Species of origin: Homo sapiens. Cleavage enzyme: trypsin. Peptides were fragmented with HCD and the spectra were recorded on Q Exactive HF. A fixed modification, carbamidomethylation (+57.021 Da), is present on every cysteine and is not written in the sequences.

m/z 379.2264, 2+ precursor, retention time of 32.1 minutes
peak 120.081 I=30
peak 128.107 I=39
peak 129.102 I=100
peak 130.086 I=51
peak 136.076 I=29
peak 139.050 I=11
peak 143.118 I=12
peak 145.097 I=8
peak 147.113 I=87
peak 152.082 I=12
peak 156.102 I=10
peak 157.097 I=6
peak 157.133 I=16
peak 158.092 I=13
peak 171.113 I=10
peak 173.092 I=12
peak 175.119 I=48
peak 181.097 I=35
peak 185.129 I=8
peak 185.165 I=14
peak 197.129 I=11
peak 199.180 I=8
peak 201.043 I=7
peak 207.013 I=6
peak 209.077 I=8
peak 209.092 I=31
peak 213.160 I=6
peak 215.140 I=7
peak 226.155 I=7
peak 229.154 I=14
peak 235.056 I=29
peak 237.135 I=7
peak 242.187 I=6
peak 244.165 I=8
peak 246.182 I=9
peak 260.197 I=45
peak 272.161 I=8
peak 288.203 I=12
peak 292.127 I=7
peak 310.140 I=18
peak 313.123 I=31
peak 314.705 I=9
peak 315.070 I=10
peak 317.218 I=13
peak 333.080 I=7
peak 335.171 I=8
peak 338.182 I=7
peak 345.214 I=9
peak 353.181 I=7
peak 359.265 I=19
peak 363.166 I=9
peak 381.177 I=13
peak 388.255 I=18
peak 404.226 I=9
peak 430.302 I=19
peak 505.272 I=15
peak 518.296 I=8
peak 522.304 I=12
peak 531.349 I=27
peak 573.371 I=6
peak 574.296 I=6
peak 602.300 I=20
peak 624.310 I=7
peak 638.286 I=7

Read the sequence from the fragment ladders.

Precursor m/z = 379.2264, charge = 2+, neutral mass = 756.438 Da.

Beginning at water plus a proton (19.018), read the y ions from the C-terminus:
y1 147.113: +128.095 = K
y2 260.197: +113.084 = L/I
y3 359.265: +99.068 = V
y4 430.302: +71.037 = A
y5 531.349: +101.047 = T
Difference between MH+ and the last y ion: 226.10 = tentatively E + P, order unknown

What the steps support is <gap 226.10>TAVLK; they leave the rest open. L stands for leucine or isoleucine, which have the same mass.

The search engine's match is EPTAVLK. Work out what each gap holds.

226.10: EP, 226.095 by calculation
Whole peptide: calculated 756.438 Da, measured 756.438.

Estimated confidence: 99%
Matched peaks:
129.10: y1-H2O
130.09: y1-NH3
147.11: y1
209.09: b2-H2O
242.19: y2-H2O
260.20: y2
272.16: internal-TAV
310.14: b3-H2O
314.71: y6^2+
359.27: y3
381.18: b4-H2O
430.30: y4
531.35: y5